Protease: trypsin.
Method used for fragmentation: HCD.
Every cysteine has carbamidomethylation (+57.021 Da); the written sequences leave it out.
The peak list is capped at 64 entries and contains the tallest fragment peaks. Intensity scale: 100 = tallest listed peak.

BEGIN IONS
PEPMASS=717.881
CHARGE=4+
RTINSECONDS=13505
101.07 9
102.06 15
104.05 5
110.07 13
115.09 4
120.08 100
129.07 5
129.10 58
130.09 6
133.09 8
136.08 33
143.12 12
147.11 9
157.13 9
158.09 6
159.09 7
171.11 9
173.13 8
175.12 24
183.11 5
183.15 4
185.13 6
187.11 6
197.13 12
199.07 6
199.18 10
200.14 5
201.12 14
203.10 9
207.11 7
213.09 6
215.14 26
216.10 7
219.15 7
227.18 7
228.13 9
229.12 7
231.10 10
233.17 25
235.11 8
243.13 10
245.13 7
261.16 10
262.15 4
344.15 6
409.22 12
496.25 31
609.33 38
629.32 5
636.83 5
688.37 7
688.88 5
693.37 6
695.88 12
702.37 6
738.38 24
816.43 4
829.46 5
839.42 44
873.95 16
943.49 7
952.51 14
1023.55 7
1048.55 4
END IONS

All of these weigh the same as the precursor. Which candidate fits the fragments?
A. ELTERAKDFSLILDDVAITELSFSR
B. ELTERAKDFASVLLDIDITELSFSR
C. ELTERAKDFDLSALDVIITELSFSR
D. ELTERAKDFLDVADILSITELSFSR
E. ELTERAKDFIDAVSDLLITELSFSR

Option A. Compare the matched b and y ions: 15 for A, 11 for B, 11 for C, 11 for D and 11 for E.

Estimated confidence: 99%
Fragment assignments: {"a1": 102.06, "Imm-F": 120.08, "VA-CO internal": 143.12, "AI-CO internal": 157.13, "y1-NH3": 158.09, "VA internal": 171.11, "SL-CO internal": 173.13, "y1": 175.12, "SL-H2O internal": 183.11, "AI internal": 185.13, "LI-CO internal": 199.18, "AK internal": 200.14, "SL internal": 201.12, "TE-CO internal": 203.10, "FS-CO internal": 207.11, "TE-H2O internal": 213.09, "a2": 215.14, "LI internal": 227.18, "LD internal": 229.12, "TE internal": 231.10, "FS internal": 235.11, "b2": 243.13, "y2-NH3": 245.13, "y2": 262.15, "LDD internal": 344.15, "y3": 409.22, "y4": 496.25, "y5": 609.33, "b5": 629.32, "b11-H2O²⁺": 636.83, "b12-H2O²⁺": 693.37, "b12²⁺": 702.37, "y6": 738.38, "b14²⁺": 816.43, "y7": 839.42, "b15²⁺": 873.95, "b8": 943.49, "y8": 952.51, "y9": 1023.55}